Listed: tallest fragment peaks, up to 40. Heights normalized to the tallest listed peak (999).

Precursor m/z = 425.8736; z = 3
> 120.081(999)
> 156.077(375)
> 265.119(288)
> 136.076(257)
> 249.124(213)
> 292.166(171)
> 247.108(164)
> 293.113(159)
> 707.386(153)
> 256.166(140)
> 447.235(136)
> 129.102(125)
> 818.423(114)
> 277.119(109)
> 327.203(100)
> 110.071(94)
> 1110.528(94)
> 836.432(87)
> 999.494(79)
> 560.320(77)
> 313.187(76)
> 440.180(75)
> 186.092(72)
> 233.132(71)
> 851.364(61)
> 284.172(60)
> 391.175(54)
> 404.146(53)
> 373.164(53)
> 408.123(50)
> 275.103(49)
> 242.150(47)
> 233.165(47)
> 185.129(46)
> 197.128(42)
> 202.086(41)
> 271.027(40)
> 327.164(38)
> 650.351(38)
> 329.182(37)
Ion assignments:
- y1 +H, 156.077
- y2 +K, 284.172
- y3 +Y, 447.235
- y4 +I, 560.320
- y5 +F, 707.386
- y6 +E, 836.432
- y7 +Y, 999.494
- b2 +FE, 277.119
- b3 +Y, 440.180
- y6-H2O, 818.423
- y8-H2O, 1110.528
- a2, 249.124
- internal EY-CO, 265.119
- internal EY-H2O, 275.103
- internal YK, 292.166
- internal EY, 293.113
- immonium H, 110.071
- immonium F, 120.081
- immonium Y, 136.076
Peptide call: FEYEFIYKH (99%)
Mods: none | Elemental formula: C64H82N12O16 | Monoisotopic mass: 1274.5972 Da | Mass error: +1.4 ppm | Backbone bonds with an ion: 7 of 8 | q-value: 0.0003 | Residues whose order the peaks leave open: F1-E2

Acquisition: Sampled organism(s): Homo sapiens. Take into account that no protease digestion was applied to these peptides. The mass spectrometer was Orbitrap Ascend.